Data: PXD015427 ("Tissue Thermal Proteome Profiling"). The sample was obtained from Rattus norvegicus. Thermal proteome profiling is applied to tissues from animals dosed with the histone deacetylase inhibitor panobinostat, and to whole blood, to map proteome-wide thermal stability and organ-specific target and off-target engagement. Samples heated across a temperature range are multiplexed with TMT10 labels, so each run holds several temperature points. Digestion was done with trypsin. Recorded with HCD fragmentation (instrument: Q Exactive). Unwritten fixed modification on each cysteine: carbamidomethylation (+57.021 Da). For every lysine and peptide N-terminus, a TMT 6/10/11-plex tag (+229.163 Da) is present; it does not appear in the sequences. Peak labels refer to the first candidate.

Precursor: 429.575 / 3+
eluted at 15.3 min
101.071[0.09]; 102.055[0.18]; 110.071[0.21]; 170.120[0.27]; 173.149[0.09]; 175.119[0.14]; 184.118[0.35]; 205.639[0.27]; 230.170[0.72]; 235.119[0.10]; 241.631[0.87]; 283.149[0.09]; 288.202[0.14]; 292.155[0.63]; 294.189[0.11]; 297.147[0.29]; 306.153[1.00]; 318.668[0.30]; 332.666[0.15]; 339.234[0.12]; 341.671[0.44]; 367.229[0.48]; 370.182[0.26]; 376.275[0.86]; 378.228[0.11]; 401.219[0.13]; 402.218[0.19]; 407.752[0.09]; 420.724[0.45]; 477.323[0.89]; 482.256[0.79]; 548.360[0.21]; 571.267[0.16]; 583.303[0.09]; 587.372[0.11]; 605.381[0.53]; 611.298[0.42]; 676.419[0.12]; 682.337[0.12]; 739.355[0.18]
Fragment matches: 376.275 [y1 +K] | 477.323 [y2 +T] | 548.360 [y3 +A] | 605.381 [y4 +G] | 676.419 [y5 +A] | 367.229 [b1 +H] | 184.118 [b1²⁺] | 482.256 [b2 +D] | 241.631 [b2²⁺] | 611.298 [b3 +E] | 306.153 [b3²⁺] | 682.337 [b4 +A] | 341.671 [b4²⁺] | 739.355 [b5 +G] | 370.182 [b5²⁺] | 587.372 [y4-H2O] | 294.189 [y4-H2O²⁺] | 297.147 [b3-H2O²⁺] | 332.666 [b4-H2O²⁺] | 339.234 [a1] | 583.303 [a3] | 102.055 [immonium E] | 110.071 [immonium H] | 230.170 [tag ion]
Best match: HDEAGATK
Confidence in the match: confident
Other possibilities: none in contention
PTMs: only the fixed ones
Source protein: Solute carrier family 2 member 9 (Slc2a9, A0A8I6AVN8)
Order not shown by the fragments: none